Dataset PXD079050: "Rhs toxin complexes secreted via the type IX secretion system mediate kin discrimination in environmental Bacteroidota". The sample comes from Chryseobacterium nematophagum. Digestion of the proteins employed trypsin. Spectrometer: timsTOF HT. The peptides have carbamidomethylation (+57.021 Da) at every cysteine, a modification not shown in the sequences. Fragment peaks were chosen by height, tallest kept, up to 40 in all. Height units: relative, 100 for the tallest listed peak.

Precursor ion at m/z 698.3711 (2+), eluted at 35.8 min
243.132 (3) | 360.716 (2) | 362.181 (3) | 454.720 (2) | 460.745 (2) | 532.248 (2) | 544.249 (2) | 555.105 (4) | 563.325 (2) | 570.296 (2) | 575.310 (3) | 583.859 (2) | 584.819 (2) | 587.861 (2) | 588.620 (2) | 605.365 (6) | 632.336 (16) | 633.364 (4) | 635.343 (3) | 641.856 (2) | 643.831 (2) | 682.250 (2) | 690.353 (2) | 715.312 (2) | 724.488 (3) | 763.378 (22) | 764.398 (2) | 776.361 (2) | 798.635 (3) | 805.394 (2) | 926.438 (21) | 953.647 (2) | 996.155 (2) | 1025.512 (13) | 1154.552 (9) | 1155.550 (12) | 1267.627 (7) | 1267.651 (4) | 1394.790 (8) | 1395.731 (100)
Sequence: KLEVYMGTLEGR [99%]
Mods: none | Precursor mass error: +3.5 ppm | Cleavages seen: 7 of 11 | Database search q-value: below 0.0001 | Protein: DUF3575 domain-containing protein (D1632_06655, A0A3M7LAU5) | Protein's organism: Chryseobacterium nematophagum | Order not shown by the fragments: T8-R12
Annotated peaks: precursor = 1395.731 | y7 = 763.378 | y8 = 926.438 | y6 = 632.336 | y9 = 1025.512 | y10 M+1 = 1155.550 | y10 = 1154.552 | y11 = 1267.627 | a5 = 605.365 | b5 = 633.364 | y5 = 575.310 | y8-18^2 = 454.720 | b6 = 764.398